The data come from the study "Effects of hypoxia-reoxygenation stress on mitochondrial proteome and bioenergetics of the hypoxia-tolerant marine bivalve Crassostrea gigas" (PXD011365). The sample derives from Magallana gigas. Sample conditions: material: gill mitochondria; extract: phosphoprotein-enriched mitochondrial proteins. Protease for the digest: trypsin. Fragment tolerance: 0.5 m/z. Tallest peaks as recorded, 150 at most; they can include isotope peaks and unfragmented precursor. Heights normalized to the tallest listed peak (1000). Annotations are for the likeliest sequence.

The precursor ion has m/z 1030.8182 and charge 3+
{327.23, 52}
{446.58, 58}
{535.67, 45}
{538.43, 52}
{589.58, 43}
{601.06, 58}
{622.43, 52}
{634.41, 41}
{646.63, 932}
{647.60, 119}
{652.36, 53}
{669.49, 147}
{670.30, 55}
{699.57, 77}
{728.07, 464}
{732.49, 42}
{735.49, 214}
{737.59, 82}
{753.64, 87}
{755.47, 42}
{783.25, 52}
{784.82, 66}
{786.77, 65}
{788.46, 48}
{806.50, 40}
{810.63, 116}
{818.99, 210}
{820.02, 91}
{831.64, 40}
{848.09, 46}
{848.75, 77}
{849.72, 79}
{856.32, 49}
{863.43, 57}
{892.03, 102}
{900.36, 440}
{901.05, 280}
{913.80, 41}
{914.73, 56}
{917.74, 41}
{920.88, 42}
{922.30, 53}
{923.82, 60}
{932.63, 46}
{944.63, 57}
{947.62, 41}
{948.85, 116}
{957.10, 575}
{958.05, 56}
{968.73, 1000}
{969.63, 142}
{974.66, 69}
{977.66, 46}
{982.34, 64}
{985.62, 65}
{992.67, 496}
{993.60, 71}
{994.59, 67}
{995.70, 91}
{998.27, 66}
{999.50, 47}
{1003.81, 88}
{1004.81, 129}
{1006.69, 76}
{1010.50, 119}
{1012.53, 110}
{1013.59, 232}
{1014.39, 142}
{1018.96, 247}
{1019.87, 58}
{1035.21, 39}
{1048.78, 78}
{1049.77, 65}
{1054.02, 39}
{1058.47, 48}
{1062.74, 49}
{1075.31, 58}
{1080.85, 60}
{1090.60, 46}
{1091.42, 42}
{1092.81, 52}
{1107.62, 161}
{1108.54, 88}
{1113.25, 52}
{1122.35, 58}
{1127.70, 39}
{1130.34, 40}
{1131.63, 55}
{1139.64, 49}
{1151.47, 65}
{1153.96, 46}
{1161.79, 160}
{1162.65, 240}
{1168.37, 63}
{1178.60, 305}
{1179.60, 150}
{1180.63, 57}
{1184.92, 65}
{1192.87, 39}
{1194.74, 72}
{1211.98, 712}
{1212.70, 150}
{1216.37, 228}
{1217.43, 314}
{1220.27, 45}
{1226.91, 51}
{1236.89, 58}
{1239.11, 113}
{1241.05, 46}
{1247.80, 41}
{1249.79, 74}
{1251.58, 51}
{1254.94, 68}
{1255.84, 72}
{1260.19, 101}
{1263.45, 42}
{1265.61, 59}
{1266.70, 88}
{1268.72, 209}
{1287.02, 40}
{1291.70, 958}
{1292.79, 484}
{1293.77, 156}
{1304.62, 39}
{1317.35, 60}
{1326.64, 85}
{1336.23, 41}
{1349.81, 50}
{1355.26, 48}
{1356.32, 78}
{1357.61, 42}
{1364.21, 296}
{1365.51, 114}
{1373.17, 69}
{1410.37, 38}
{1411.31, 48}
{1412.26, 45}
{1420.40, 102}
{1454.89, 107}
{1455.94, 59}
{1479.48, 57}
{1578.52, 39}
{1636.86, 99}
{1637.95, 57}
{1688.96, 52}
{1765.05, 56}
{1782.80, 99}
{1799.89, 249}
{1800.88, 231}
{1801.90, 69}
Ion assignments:
mz,ion
327.23,b_2
646.63,y_12++
652.36,b_5-NH3
728.07,y_13++
735.49,y_7
818.99,b_14++
863.43,b_7-NH3
900.36,b_15++
957.10,y_17++
977.66,y_9
992.67,y_18++
1107.62,b_9
1108.54,b_9 13C
1178.60,b_10 or b_20++
1194.74,y_11
1211.98,y_22++
1265.61,b_11
1268.72,y_23++
1291.70,y_12
1292.79,y_12 13C
1420.40,b_25-H2O++
1454.89,y_13
1455.94,y_13 13C
1636.86,b_14
1637.95,b_14 13C
1782.80,b_15-NH3
1799.89,b_15
1800.88,b_15 13C
Ranked matches: {"YYLDNPNNLASDQQYPC[Carbamidomethyl]GEISTTVISK": "almost certain, 99%"}
Theoretical neutral mass: 3089.4288 Da
Error: +1.3 ppm
Matched intensity: 42%
Cleavages seen: 11 of 26
Stretches of unproven order: L3-D4, P6-L9, D12-Q14, C17-G18, E19-I20, S21-K27